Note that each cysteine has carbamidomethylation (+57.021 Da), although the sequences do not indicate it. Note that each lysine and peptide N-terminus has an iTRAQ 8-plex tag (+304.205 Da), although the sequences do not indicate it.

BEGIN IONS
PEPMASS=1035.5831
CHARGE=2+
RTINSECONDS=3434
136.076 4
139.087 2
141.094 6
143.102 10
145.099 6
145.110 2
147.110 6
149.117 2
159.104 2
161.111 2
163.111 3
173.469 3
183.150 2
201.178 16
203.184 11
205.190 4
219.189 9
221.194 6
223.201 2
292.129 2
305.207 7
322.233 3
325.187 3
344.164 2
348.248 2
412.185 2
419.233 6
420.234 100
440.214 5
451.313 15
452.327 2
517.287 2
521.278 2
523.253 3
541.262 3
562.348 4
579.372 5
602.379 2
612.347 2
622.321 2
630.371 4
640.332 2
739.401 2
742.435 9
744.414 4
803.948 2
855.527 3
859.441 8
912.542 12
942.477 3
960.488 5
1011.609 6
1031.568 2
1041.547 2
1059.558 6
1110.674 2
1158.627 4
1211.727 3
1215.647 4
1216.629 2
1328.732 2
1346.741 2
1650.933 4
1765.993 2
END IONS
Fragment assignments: imm(Y) = 136.076; internal-YQ = 292.129; internal-PLN = 325.187; b1+ = 420.234; internal-PLND = 440.214; y1+ = 451.313; b2+ = 517.287; internal-PLNDT = 541.262; y2-NH3+ = 562.348; y2+ = 579.372; a3+ = 602.379; b3+ = 630.371; y3+ = 742.435; b4+ = 744.414; y4+ = 855.527; b5+ = 859.441; y5+ = 912.542; b6-H2O+ = 942.477; b6+ = 960.488; y6+ = 1011.609; a7+ = 1031.568; b7-H2O+ = 1041.547; b7+ = 1059.558; y7+ = 1110.674; b8+ = 1158.627; y8+ = 1211.727; b9+ = 1215.647; b10+ = 1328.732; y12+ = 1650.933
Peptide: DPLNDTVVGLYQK
How sure: 99%
PTMs: only the fixed ones
Calculated monoisotopic mass: 2069.1618 Da
Share of listed intensity explained: 62%
Residues the ladder does not order: none

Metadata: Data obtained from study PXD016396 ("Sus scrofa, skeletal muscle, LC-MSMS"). Taxon: Sus scrofa domesticus. Weaned piglets were fed a control diet (1.31% lysine), a lysine-deficient diet (0.83%), or a lysine-deficient diet followed by rescue with the control level, to test whether satellite cells and the mTORC1 pathway mediate lysine-driven muscle growth. Longissimus dorsi muscle from day 28 was analysed by 8-plex iTRAQ proteomics, with the three diet groups multiplexed in each run. Sample details: run type: fraction series; strain: Duroc x Landrace x Large White crossbred; material: longissimus dorsi skeletal muscle; multiplexed diets: control (1.31% lysine), lysine deficiency (0.83% lysine), lysine rescue, pooled reference; fraction: 14. The enzyme used for digestion was trypsin. The measurements used Orbitrap Fusion as the mass spectrometer and HCD for fragmentation.